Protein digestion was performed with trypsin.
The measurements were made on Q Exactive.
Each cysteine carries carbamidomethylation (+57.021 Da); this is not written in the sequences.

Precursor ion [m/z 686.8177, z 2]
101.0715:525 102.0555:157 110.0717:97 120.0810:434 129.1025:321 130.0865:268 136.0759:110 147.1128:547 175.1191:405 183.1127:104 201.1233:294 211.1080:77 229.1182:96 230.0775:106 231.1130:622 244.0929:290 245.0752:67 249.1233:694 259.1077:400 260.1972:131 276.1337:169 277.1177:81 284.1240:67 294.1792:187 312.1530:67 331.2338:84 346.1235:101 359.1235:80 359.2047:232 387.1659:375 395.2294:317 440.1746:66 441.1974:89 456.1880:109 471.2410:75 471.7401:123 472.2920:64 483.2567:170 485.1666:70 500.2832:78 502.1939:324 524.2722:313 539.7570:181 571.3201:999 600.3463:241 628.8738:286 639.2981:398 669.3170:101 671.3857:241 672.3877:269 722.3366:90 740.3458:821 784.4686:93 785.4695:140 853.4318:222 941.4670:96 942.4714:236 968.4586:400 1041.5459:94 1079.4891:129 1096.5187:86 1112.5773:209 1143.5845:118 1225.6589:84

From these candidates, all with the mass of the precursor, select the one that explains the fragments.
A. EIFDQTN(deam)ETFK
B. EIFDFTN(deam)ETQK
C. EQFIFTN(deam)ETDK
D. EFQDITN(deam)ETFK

Answer: D
Matches (b and y ions) = 6 for A, 1 for B, 2 for C and 10 for D.

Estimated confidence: 99%
What each peak is: y1 147.1128, y2 294.1792, y3 395.2294, y4 524.2722, y5 639.2981, y6 740.3458, y7 853.4318, y8 968.4586, y9 1096.5187, b2 277.1177, y1-H2O 129.1025, y1-NH3 130.0865, y6-H2O 722.3366, y9-NH3 1079.4891, y9-H2O^2+ 539.7570, b2-H2O 259.1077, b3-H2O 387.1659, b4-H2O 502.1939, a1 102.0555, a2 249.1233, internal-DI-CO 201.1233, internal-DI 229.1182, internal-QD 244.0929, internal-N(deam)E 245.0752, internal-FQ 276.1337, internal-TN(deam)E 346.1235, Q immonium 101.0715, F immonium 120.0810